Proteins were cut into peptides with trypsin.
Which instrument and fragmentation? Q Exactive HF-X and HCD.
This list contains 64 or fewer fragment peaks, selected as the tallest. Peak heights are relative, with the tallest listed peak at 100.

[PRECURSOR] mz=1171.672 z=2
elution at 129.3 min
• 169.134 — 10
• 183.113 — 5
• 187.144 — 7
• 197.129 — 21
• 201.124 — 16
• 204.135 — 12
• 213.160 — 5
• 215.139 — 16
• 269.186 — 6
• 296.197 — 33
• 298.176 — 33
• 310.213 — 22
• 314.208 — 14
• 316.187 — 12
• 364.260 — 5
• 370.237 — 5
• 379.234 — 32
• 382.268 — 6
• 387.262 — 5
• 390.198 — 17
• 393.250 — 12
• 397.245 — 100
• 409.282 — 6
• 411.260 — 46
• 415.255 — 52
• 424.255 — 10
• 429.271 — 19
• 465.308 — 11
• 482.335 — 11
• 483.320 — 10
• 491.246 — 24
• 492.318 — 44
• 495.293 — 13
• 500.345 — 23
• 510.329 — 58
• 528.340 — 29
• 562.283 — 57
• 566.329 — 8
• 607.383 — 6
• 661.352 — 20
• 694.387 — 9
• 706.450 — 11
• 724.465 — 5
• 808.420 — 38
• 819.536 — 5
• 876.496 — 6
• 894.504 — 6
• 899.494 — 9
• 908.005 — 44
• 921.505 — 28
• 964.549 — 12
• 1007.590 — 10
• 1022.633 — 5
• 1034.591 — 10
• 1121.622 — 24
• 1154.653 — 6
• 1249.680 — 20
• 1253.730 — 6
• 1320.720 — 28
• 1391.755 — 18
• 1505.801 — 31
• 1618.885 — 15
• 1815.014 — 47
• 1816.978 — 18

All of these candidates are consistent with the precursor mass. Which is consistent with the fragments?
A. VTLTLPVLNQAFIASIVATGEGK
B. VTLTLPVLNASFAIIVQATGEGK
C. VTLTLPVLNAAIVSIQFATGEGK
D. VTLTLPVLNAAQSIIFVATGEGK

(D)
The b and y ion matches total 16 for A, 17 for B, 18 for C and 23 for D.

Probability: 0.99
Assignments:
- y2 +GK, 204.14
- y4 +GE, 390.20
- y5 +T, 491.25
- y6 +A, 562.28
- y7 +V, 661.35
- y8 +F, 808.42
- y9 +I, 921.51
- y10 +I, 1034.59
- y11 +S, 1121.62
- y12 +Q, 1249.68
- y13 +A, 1320.72
- y14 +A, 1391.76
- y15 +N, 1505.80
- y16 +L, 1618.89
- y18 +PV, 1815.01
- y18++, 908.01
- y19++ +L, 964.55
- b2 +VT, 201.12
- b3 +L, 314.21
- b4 +T, 415.26
- b5 +L, 528.34
- b7 +PV, 724.47
- b10 +LNA, 1022.63
- y18-NH3++, 899.49
- b2-H2O, 183.11
- b3-H2O, 296.20
- b4-H2O, 397.25
- b5-H2O, 510.33
- b6-H2O, 607.38
- b7-H2O, 706.45
- b8-H2O, 819.54
- a4, 387.26
- a5, 500.35
- internal-PV-CO, 169.13
- internal-TL-CO, 187.14
- internal-PV, 197.13
- internal-VL, 213.16
- internal-TL, 215.14
- internal-TLT-H2O, 298.18
- internal-LPV, 310.21
- internal-TLT, 316.19
- internal-TLPV, 411.26
- internal-PVLN, 424.26
- internal-TLTL, 429.27
- internal-PVLNA, 495.29
- internal-PVLNAA, 566.33